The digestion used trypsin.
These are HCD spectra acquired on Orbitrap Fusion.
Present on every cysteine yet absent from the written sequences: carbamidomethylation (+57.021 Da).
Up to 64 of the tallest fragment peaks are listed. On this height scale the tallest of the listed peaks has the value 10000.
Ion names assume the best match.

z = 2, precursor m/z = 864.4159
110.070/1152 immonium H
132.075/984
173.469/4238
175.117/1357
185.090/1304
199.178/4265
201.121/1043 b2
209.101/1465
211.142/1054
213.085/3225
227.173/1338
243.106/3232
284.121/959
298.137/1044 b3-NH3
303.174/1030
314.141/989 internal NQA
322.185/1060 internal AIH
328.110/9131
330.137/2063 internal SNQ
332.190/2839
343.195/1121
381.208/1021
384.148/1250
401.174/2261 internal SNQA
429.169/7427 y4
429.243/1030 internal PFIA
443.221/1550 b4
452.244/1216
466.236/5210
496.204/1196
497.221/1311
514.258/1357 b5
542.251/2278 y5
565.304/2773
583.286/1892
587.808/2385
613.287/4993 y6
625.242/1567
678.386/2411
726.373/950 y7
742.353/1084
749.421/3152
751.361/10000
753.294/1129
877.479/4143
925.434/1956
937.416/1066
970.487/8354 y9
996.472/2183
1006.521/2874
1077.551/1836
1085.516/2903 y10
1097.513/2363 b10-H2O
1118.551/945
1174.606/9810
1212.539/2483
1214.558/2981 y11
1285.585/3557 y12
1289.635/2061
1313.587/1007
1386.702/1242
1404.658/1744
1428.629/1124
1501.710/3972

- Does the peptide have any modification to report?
  No, none.

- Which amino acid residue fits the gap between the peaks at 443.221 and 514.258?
  Spacing 71.037 -> alanine (A), residue mass 71.037.

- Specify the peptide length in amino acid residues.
  Residue count: 16.

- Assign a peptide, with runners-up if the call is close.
  ISNQAEDPFIAIHADS [confident]

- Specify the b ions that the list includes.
  b2, b4 and b5.